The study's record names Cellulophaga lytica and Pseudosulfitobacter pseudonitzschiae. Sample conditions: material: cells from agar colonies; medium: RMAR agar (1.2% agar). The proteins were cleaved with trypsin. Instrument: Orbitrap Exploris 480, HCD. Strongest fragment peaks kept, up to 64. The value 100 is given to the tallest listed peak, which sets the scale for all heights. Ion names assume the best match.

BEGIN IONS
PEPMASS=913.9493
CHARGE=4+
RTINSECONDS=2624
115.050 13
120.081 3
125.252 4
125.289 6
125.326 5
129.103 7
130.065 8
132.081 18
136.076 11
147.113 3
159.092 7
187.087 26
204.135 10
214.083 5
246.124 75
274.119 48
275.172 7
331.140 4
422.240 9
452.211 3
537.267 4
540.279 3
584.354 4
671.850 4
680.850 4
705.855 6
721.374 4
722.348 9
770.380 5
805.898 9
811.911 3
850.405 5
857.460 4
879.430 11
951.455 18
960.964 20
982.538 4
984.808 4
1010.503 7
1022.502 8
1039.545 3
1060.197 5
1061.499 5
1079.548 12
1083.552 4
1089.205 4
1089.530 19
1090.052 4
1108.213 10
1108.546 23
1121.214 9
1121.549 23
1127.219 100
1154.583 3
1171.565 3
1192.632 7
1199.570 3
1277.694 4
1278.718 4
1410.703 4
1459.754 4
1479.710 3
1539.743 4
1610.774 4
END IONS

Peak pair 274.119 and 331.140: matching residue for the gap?
The difference is 57.021, which corresponds to glycine (G), residue mass 57.021.

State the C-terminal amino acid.
Residue: lysine (K).

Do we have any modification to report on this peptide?
None.

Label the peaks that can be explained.
| m/z | ion |
|---|---|
| 147.113 | y1 +K |
| 204.135 | y2 +G |
| 275.172 | y3 +A |
| 422.240 | y4 +F |
| 537.267 | y5 +D |
| 722.348 | y7 +GQ |
| 850.405 | y8 +Q |
| 951.455 | y9 +T |
| 1079.548 | y10 +K |
| 540.279 | y10 2+ |
| 1192.632 | y11 +L |
| 1410.703 | y13 +SM |
| 705.855 | y13 2+ |
| 1539.743 | y14 +E |
| 770.380 | y14 2+ |
| 1610.774 | y15 +A |
| 805.898 | y15 2+ |
| 879.430 | y16 2+ +F |
| 960.964 | y17 2+ +Y |
| 1010.503 | y18 2+ +V |
| 1089.530 | y20 2+ +GT |
| 1199.570 | y22 2+ +GY |
| 984.808 | y27 3+ |
| 1022.502 | y28 3+ +I |
| 1060.197 | y29 3+ +L |
| 1089.205 | y30 3+ +S |
| 1108.213 | y31 3+ +G |
| 1127.219 | y32 3+ +G |
| 274.119 | b2 +SW |
| 331.140 | b3 +G |
| 857.460 | b8 |
| 1083.552 | b10 +PE |
| 1154.583 | b11 +A |
| 129.103 | y1-H2O |
| 246.124 | a2 |
| 115.050 | int. GG |
| 120.081 | imm. F |
| 136.076 | imm. Y |
| 159.092 | imm. W |
| 1108.546 | y31 3+ iso1 |

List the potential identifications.
SWGGSLIRPEATGYGTVYFAESMLKTQGQDFAGK
Match probability: 0.99
Next best: none in contention

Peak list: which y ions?
y1, y2, y3, y4, y5, y7, y8, y9, y10, y11, y13, y14, y15, y16, y17, y18, y20, y22, y27, y28, y29, y30, y31 and y32.

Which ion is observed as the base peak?
m/z 1127.219 is labelled y32 3+, which refers to the last 32 residues (GGSLIRPEATGYGTVYFAESMLKTQGQDFAGK), charge 3+.